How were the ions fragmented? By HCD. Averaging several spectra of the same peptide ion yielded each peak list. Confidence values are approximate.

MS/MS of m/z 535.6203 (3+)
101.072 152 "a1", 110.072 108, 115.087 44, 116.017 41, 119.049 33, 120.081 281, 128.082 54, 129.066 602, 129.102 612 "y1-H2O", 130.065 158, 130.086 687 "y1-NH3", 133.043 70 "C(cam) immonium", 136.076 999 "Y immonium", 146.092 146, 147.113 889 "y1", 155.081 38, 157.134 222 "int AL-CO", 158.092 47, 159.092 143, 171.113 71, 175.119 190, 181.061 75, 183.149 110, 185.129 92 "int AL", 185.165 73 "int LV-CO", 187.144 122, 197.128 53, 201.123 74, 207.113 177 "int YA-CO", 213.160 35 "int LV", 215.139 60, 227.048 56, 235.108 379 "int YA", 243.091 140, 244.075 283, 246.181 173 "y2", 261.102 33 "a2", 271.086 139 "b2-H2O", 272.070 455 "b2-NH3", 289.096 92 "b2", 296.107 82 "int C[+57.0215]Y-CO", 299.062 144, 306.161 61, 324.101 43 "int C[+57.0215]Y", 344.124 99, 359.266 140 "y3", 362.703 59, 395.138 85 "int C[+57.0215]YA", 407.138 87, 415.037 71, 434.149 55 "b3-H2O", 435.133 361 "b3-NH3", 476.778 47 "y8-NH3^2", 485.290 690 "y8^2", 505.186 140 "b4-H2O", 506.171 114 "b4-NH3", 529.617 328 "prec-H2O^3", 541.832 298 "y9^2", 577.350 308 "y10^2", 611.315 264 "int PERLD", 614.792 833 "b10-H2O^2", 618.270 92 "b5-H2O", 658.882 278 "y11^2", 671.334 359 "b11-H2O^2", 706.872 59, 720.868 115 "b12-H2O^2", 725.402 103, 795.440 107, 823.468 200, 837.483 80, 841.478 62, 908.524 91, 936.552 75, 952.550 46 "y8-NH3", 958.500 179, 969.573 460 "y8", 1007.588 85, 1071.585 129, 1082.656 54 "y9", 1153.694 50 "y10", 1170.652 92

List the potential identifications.
QC[+57.0215]YALPERLDLVK (99%)